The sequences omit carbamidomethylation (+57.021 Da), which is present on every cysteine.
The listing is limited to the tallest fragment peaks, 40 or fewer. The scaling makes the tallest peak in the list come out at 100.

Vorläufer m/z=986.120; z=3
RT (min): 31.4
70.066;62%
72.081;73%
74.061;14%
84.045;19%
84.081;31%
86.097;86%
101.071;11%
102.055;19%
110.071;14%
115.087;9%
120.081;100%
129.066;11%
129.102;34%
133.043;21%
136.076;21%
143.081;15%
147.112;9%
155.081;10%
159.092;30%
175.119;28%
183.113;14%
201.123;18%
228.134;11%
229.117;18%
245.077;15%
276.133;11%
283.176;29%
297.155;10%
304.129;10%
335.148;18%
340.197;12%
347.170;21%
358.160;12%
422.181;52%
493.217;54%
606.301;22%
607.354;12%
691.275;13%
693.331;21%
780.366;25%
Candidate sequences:
- AAFGPGKGPIM[+15.9949]LDEVECTGTESSLASCR: 85%
- anything else: 15%
PTMs: oxidation on M11 | Formula: C122H198N34O45S3 | Calculated monoisotopic mass: 2955.3412 Da | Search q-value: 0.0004 | Source protein: Galectin-3-binding protein (Lgals3bp, Q07797)
Fragment matches:
70.066;62% [imm P]
72.081;73% [imm V]
74.061;14% [imm T]
84.045;19% [imm E-H2O]
84.081;31% [imm K-NH3]
86.097;86% [imm L/I]
101.071;11% [?]
102.055;19% [imm E]
110.071;14% [?]
115.087;9% [a2]
120.081;100% [imm F]
129.066;11% [?]
129.102;34% [?]
133.043;21% [imm C(cam)]
136.076;21% [?]
143.081;15% [b2]
147.112;9% [?]
155.081;10% [int GP]
159.092;30% [?]
175.119;28% [y1]
183.113;14% [int SL-H2O]
201.123;18% [int SL]
228.134;11% [?]
229.117;18% [int LD]
245.077;15% [int DE]
276.133;11% [int AFG]
283.176;29% [int PGK]
297.155;10% [?]
304.129;10% [?]
335.148;18% [y2]
340.197;12% [int GPGK]
347.170;21% [b4]
358.160;12% [int LDE]
422.181;52% [y3]
493.217;54% [y4]
606.301;22% [y5]
607.354;12% [?]
691.275;13% [?]
693.331;21% [y6]
780.366;25% [y7]

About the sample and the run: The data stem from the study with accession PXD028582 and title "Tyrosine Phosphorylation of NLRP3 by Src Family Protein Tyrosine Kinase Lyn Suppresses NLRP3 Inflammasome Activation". Material from Mus musculus was analysed. Suspension trapping (quartz filter over C18) digestion; Q Exactive HF, MS1 380-1700 m/z at 60,000 resolution, top-10 HCD at 30,000 resolution, 30 s dynamic exclusion; Byonic search. The proteins had been digested by trypsin. Mass spectrometer: Q Exactive HF.